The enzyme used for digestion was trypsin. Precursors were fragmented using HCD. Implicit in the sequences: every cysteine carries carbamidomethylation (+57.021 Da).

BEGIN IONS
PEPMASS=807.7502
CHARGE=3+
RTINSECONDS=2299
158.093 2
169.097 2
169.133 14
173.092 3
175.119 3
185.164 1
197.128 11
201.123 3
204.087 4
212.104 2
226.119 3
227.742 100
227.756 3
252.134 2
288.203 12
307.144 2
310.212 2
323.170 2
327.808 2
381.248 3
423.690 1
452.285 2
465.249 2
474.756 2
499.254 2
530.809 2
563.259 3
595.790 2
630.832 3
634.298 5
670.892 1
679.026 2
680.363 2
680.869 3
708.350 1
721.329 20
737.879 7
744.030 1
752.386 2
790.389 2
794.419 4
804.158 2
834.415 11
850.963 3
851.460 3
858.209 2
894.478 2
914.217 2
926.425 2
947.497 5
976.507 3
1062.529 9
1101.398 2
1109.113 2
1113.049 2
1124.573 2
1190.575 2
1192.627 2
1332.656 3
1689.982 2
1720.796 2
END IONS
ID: PVIAAIHGGCIGGGVDLISACDIR, probability 0.99
Modifications: only the fixed ones | Chemical formula: C103H173N31O32S2 | Monoisotopic mass: 2420.2304 Da | Precursor error: -0.7 ppm | Matched intensity: 45% | Backbone bonds with an ion: 15 of 23 | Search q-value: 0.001 | Residues the ladder does not order: P1-V2, I6-C10, C21-D22
Interpreted peaks: {"158.093": "y(1)-NH3", "169.133": "a(2)", "175.119": "y(1)", "197.128": "b(2)", "201.123": "internal IS", "288.203": "y(2)", "310.212": "b(3)", "381.248": "b(4)", "452.285": "b(5)", "465.249": "y(8)-H2O^2+", "563.259": "y(4)", "630.832": "b(14)^2+", "634.298": "y(5)", "680.363": "b(15)^2+", "721.329": "y(6)", "737.879": "b(16)^2+", "794.419": "b(17)^2+", "834.415": "y(7)", "850.963": "b(18)^2+", "851.460": "b(18)^2+ isotope", "894.478": "b(19)^2+", "947.497": "y(8)", "976.507": "b(10)", "1062.529": "y(9)", "1332.656": "y(13)"}